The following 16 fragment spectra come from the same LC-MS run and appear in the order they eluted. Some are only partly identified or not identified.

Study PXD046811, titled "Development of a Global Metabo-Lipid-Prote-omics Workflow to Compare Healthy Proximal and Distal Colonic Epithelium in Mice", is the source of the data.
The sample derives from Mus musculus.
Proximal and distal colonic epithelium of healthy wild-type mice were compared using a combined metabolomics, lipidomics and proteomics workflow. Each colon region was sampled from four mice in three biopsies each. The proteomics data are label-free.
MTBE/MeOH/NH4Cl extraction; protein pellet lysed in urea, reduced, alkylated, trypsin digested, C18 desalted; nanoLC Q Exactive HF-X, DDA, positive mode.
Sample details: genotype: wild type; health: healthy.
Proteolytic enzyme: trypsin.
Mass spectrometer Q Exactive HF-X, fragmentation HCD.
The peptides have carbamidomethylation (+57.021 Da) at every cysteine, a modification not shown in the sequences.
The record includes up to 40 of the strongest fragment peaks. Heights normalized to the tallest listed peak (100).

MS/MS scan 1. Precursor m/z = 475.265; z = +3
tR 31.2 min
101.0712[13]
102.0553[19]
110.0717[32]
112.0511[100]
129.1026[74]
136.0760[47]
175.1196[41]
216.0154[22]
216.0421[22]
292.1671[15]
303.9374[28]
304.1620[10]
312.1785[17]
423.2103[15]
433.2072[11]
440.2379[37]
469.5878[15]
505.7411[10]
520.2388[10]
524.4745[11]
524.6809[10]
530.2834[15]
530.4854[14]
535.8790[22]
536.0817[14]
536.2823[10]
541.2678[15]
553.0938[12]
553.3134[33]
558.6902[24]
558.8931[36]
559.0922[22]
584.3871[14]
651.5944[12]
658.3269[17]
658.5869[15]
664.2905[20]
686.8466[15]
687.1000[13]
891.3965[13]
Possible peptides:
1. KNNVTSQVHQLR | 0.60
Assigned peaks: 101.07 Imm-Q, 110.07 Imm-H, 175.12 y1, 469.59 parent-NH3³⁺, 553.31 y4

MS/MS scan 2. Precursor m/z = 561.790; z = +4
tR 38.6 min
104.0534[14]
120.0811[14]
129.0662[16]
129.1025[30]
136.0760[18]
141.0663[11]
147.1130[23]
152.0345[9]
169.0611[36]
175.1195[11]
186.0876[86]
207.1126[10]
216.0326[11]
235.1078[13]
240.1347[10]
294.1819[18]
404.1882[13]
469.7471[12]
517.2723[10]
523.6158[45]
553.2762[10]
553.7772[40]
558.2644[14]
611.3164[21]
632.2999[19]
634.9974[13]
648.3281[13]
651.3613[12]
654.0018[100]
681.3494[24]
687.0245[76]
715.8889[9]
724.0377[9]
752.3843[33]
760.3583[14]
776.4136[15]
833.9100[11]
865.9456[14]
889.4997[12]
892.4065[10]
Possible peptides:
1. GQVGATGNEKRPESQGSAPVFK | 0.90
Bonds covered: 8 of 21 | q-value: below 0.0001 | Residues the ladder does not order: G1-Q2, G7-E9, K10-V20
Assigned peaks: 120.08 Imm-F, 129.07 int. GA, 129.10 y1-H2O, 147.11 y1, 169.06 b2-NH3, 186.09 b2, 294.18 y2, 553.28 b7-H2O, 611.32 y17³⁺, 635.00 y18³⁺, 654.00 y19³⁺, 687.02 y20³⁺, 715.89 y13²⁺, 865.95 y16²⁺
Probably co-isolated: ETMQDLNDR, charge 2, m/z 561.25; its peaks: 175.12 y1, 404.19 y3, 517.27 y4, 632.30 y5, 760.36 y6

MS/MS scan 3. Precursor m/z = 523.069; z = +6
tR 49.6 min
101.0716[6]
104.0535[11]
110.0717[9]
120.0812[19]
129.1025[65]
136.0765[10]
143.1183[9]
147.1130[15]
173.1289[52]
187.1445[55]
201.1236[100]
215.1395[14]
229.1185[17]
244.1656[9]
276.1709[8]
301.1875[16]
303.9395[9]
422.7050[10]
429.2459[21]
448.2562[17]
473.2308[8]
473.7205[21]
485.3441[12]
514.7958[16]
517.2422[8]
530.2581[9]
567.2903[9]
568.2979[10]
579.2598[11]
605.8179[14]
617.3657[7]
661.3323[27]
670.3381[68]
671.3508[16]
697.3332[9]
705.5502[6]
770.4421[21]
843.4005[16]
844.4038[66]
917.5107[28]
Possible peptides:
1. TLTSGGHAEHEGKPYCNHPCYSAMFGPK | 0.60
Assigned peaks: 104.05 Imm-M, 110.07 Imm-H, 120.08 Imm-F, 129.10 y1-H2O, 136.08 Imm-Y, 147.11 y1, 187.14 a2, 215.14 b2, 244.17 y2, 301.19 y3, 448.26 y4, 579.26 y10²⁺
Probably co-isolated: KFVEIPGQK, charge 2, m/z 523.31; its peaks: 276.17 b2, 429.25 y4, 617.37 b5, 770.44 y7, 917.51 y8

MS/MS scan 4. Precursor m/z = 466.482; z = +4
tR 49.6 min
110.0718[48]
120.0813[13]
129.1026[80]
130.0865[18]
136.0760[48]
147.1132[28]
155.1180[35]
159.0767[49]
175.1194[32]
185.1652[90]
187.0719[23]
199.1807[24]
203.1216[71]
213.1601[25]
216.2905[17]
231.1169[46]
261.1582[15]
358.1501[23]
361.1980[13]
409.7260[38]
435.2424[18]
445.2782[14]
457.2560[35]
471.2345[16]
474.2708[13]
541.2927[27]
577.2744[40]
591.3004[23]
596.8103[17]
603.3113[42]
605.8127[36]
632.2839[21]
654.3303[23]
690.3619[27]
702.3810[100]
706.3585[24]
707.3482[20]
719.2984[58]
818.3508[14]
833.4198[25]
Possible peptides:
1. KVMVIVTDGESHDNYR | 0.45
2. EGFFGNPLAPNPADKCK via the M+1 peak | 0.10
The evidence is split between these peptides.
Assigned peaks, taking the likeliest candidate: 110.07 Imm-H, 136.08 Imm-Y, 175.12 y1, 435.24 b8-NH3²⁺, 471.23 b13³⁺, 706.36 b13²⁺

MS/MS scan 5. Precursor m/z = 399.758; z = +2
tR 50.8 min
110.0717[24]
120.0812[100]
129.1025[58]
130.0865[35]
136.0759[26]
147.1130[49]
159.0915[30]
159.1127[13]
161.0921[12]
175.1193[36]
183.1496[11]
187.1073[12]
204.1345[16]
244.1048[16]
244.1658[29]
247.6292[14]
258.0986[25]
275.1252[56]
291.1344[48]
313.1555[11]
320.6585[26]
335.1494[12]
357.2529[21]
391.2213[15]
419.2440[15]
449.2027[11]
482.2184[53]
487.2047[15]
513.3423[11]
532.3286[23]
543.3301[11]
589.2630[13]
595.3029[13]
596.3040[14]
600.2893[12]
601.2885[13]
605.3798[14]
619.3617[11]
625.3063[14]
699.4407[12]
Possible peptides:
1. VSVAVVPK | 0.99
Bonds covered: 5 of 7 | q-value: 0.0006 | Residues the ladder does not order: A4-V6
Assigned peaks: 129.10 y1-H2O, 130.09 y1-NH3, 147.11 y1, 159.11 a2, 187.11 b2, 244.17 y2, 513.34 y5, 699.44 y7
Probably co-isolated: HHPDLIFCR, charge 3, m/z 398.87; its peaks: 175.12 y1, 275.13 b2, 335.15 y2, 482.22 y3, 487.20 b4, 595.30 y4, 600.29 b5

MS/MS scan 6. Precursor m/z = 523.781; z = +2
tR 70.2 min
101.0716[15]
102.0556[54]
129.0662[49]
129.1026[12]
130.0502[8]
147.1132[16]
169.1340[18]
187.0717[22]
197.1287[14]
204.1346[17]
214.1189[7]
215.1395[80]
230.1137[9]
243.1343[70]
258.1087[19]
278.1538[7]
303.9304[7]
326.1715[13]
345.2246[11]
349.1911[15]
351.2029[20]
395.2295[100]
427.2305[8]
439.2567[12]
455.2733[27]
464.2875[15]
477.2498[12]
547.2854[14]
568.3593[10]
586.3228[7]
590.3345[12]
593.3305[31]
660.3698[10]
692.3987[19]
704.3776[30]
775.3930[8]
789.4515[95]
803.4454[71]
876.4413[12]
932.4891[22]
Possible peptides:
1. AGEPVELFGK | 0.99
Bonds covered: 8 of 9 | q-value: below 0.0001 | Residues the ladder does not order: A1-G2
Assigned peaks: 101.07 a2, 102.06 Imm-E, 129.07 b2, 129.10 y1-H2O, 147.11 y1, 169.13 int. PV-CO, 187.07 int. GE, 197.13 int. PV, 204.13 y2, 230.11 a3, 258.11 b3, 326.17 int. EPV, 351.20 y3, 395.23 y7²⁺, 439.26 int. PVEL, 464.29 y4, 586.32 int. PVELF, 593.33 y5, 692.40 y6, 789.45 y7
Probably co-isolated: LEVNLQAMK, charge 2, m/z 523.29; its peaks: 243.13 b2, 278.15 y2, 349.19 y3, 477.25 y4, 590.33 y5, 704.38 y6, 803.45 y7, 932.49 y8

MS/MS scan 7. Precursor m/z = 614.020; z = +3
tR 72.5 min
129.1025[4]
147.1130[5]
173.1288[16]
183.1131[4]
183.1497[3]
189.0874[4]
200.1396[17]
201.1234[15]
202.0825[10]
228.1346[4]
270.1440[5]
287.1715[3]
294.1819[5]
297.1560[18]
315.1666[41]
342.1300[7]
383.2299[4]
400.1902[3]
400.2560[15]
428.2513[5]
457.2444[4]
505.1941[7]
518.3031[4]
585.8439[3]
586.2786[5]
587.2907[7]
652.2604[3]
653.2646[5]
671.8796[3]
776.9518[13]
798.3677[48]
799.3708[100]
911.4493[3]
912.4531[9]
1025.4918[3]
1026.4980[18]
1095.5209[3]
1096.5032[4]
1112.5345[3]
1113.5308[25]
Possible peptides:
1. TSVPLTAPQKVELTVEK | 0.90
Bonds covered: 5 of 16 | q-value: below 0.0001 | Residues the ladder does not order: T1-S2, P4-L5, T6-A7, P8-E16
Assigned peaks: 129.10 y1-H2O, 147.11 y1, 189.09 b2, 270.14 b3-H2O, 518.30 y14³⁺, 585.84 y10²⁺, 671.88 y12²⁺, 776.95 y14²⁺
Probably co-isolated: ISNIPDEYFK, charge 2, m/z 613.31; its peaks: 201.12 b2, 294.18 y2, 315.17 b3, 428.25 b4, 457.24 y3, 798.37 y6, 911.45 y7, 1025.49 y8, 1112.53 y9

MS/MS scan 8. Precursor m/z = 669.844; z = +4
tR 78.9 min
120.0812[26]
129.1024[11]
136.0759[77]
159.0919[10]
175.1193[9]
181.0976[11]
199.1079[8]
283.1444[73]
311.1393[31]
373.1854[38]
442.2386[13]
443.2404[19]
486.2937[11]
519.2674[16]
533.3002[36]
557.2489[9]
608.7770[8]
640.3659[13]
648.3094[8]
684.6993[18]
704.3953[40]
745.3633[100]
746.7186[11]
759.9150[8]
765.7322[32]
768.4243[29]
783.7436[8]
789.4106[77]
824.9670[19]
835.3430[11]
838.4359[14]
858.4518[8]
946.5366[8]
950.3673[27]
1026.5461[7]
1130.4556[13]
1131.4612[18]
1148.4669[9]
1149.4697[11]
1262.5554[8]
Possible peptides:
1. YFAGWCDKIQGATIPINQARPNR | 0.99
Bonds covered: 12 of 22 | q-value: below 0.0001 | Residues the ladder does not order: D7-K8, G11-A12, T13-I14, P15-N22
Assigned peaks: 120.08 Imm-F, 136.08 Imm-Y, 159.09 Imm-W, 175.12 y1, 283.14 a2, 311.14 b2, 533.30 y9²⁺, 640.37 y11²⁺, 684.70 y18³⁺, 704.40 y13²⁺, 746.72 y19³⁺, 759.92 y14-NH3²⁺, 765.73 y20³⁺, 768.42 y14²⁺, 789.41 y21³⁺, 824.97 y15²⁺, 838.44 y22³⁺, 946.54 y17²⁺, 1026.55 y18²⁺

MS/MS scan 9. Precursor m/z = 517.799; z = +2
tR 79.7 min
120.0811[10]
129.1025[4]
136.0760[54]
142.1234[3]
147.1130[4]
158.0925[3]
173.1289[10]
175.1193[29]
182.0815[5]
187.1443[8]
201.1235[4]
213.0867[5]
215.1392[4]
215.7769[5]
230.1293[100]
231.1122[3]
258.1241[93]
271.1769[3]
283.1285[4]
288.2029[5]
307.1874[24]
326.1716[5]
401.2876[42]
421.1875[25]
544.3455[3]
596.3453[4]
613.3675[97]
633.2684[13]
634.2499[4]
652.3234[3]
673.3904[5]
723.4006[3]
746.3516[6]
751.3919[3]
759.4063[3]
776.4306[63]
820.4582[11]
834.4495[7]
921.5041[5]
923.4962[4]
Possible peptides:
1. LTFENGLLK | 0.90
Bonds covered: 5 of 8 | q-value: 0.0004 | Residues the ladder does not order: N5-L8
Assigned peaks: 120.08 Imm-F, 129.10 y1-H2O, 147.11 y1, 187.14 a2, 215.14 b2, 544.35 y5, 673.39 y6, 820.46 y7, 921.50 y8

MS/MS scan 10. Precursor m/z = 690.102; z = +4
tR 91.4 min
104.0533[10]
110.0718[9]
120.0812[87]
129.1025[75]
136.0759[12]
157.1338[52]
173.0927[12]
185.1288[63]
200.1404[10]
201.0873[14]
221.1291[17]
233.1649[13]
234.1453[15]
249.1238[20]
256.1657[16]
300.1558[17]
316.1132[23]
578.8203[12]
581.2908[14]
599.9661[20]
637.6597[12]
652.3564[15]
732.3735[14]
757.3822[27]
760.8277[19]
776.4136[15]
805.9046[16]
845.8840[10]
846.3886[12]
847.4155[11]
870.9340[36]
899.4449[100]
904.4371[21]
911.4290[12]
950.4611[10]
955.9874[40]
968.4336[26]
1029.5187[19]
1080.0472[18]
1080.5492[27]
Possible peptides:
1. LAAEDVTFIGPDTHAIQAMGDKIESK | 0.90
Bonds covered: 9 of 25 | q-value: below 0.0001 | Residues the ladder does not order: L1-A2, E4-V6, P11-M19, G20-E24, S25-K26
Assigned peaks: 104.05 Imm-M, 110.07 Imm-H, 120.08 Imm-F, 129.10 y1-H2O, 157.13 a2, 173.09 y3-H2O²⁺, 185.13 b2, 201.09 int. AE, 221.13 int. TF-CO, 234.15 y2, 249.12 int. TF, 256.17 b3, 316.11 int. AED, 581.29 b6-H2O, 599.97 y17³⁺, 637.66 y18³⁺, 776.41 y7, 847.42 b8, 870.93 y16²⁺, 899.44 y17²⁺, 955.99 y18²⁺, 1029.52 y19²⁺, 1080.05 y20²⁺, 1080.55 y20²⁺ M+1

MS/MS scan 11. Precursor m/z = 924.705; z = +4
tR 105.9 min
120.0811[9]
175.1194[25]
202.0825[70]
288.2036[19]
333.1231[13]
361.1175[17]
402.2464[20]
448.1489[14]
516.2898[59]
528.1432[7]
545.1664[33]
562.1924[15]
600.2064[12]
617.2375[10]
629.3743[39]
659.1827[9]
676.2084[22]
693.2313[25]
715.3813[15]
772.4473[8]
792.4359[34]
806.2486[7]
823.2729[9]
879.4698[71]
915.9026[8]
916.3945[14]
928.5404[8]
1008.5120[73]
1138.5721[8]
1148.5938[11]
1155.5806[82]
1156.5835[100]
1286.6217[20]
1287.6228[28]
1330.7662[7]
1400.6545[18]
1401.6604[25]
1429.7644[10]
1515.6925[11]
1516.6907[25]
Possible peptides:
1. GM(ox)NALHVLEM(ox)SANPLENNGIEPGAFEGVTVFHIR | 0.60
Assigned peaks: 120.08 Imm-F, 175.12 y1, 288.20 y2, 715.38 y13²⁺, 772.45 y6, 928.54 y8, 1148.59 y21²⁺, 1429.76 y13

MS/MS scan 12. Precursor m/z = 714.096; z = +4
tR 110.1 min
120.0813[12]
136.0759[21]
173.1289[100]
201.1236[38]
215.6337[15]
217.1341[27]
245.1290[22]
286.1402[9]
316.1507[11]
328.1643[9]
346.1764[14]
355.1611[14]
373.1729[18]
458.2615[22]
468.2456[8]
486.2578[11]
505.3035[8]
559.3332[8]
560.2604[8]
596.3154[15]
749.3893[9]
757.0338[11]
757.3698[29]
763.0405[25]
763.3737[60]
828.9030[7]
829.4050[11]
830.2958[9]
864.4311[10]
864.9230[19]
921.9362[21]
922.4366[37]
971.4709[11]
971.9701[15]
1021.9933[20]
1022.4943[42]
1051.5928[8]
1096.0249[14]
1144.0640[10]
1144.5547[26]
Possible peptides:
1. MHCCVAAYISDYAFLGTALLPHQSK | 0.60
Assigned peaks: 120.08 Imm-F, 136.08 Imm-Y, 596.32 y5, 830.30 b7, 1051.59 y10

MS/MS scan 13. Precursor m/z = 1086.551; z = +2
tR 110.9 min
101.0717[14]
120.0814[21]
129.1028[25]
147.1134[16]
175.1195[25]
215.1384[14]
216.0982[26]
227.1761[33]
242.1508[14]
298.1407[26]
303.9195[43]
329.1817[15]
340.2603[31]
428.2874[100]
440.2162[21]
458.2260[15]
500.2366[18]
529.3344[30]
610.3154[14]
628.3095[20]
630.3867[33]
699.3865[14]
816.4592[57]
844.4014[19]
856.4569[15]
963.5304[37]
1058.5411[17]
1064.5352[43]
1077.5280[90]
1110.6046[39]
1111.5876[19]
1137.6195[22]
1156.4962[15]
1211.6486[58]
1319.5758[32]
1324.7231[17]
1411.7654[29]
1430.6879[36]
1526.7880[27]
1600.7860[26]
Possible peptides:
1. VSETTQDSLTFFWTTPLAK | 0.99
Bonds covered: 11 of 18 | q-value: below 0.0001 | Residues the ladder does not order: V1-Q6, P16-A18
Assigned peaks: 101.07 Imm-Q, 120.08 Imm-F, 129.10 y1-H2O, 147.11 y1, 215.14 int. LT, 298.14 b3-H2O, 428.29 y4, 500.24 b5-H2O, 529.33 y5, 630.39 y6, 816.46 y7, 963.53 y8, 1077.53 parent-H2O²⁺, 1110.60 y9, 1211.65 y10, 1324.72 y11, 1411.77 y12, 1526.79 y13

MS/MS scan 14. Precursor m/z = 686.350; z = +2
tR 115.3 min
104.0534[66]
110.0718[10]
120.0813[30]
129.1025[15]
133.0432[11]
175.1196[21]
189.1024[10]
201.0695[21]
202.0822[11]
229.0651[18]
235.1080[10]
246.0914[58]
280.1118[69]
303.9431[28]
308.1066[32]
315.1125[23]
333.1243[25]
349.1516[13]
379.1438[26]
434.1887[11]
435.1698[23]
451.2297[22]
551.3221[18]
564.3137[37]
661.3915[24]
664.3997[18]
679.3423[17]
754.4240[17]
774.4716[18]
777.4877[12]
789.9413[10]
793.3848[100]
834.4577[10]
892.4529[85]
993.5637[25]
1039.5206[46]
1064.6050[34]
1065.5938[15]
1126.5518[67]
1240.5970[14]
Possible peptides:
1. CFASEIIGFLSK | 0.90
Bonds covered: 5 of 11 | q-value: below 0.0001 | Residues the ladder does not order: C1-F2, S4-E5, G8-K12
Assigned peaks: 120.08 Imm-F, 129.10 y1-H2O, 133.04 a1, 280.11 a2, 308.11 b2, 379.14 b3, 551.32 y5, 664.40 y6, 777.49 y7, 993.56 y9, 1064.61 y10

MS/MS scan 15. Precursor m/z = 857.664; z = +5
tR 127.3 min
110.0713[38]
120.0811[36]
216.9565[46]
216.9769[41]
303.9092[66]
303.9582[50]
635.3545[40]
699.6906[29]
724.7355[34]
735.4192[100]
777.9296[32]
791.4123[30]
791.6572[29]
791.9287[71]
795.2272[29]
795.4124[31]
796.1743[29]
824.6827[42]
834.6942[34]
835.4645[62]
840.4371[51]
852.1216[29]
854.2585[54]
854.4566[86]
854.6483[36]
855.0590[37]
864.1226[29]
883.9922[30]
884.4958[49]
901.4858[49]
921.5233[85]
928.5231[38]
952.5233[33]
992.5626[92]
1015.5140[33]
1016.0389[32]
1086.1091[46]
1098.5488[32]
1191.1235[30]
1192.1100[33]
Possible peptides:
1. LLSHCLLVTLASHHPADFTPAVHASLDKFLASVSTVLTSK | 0.30
2. LLSHCLLVTLASHHPADFTPAVHASLDKFIASVSTVLTSK | 0.30
Leucine and isoleucine cannot be told apart here.
Assigned peaks, taking the likeliest candidate: 110.07 Imm-H, 120.08 Imm-F, 635.35 y18³⁺, 735.42 y7, 791.93 b14²⁺, 854.26 parent-NH3⁵⁺, 854.46 parent-NH3⁵⁺ M+1, 883.99 y17²⁺, 884.50 y17²⁺ M+1, 901.49 y26³⁺, 921.52 y9, 952.52 y18²⁺, 992.56 y10, 1086.11 y21²⁺, 1191.12 b22²⁺

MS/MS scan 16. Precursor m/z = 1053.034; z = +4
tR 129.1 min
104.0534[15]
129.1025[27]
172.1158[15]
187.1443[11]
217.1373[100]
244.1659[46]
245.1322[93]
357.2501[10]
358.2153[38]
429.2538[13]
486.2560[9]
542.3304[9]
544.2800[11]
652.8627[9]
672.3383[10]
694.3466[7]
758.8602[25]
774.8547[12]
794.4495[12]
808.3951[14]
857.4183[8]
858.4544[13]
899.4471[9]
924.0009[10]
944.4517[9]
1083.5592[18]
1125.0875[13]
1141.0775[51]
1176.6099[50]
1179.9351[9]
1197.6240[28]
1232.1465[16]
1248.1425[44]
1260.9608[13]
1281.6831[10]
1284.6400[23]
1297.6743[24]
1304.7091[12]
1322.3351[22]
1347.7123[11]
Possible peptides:
1. MLLADQGQSWKEEVVTIDTW(ox)M(ox)QGLLKPTCLYGQLPK | 0.99
Bonds covered: 19 of 35 | Residues the ladder does not order: M1-L2, G7-Q8, W10-E13, T19-Q22, G23-L25, P27-Y31, G32-Q33, P35-K36
Assigned peaks: 104.05 Imm-M, 129.10 y1-H2O, 217.14 a2, 244.17 y2, 245.13 b2, 357.25 y3, 358.22 b3, 429.25 b4, 486.26 int. KEEV, 542.33 y5, 544.28 b5, 652.86 y11²⁺, 672.34 b6, 758.86 b13²⁺, 794.45 y14²⁺, 808.40 b14²⁺, 857.42 b8, 899.45 b16-H2O²⁺, 944.45 b9, 1083.56 y18²⁺, 1141.08 y19²⁺, 1176.61 y10, 1179.94 y30³⁺, 1197.62 y20²⁺, 1248.14 y21²⁺, 1260.96 y32³⁺, 1284.64 y33³⁺, 1297.67 y22²⁺, 1304.71 y11, 1322.34 y34³⁺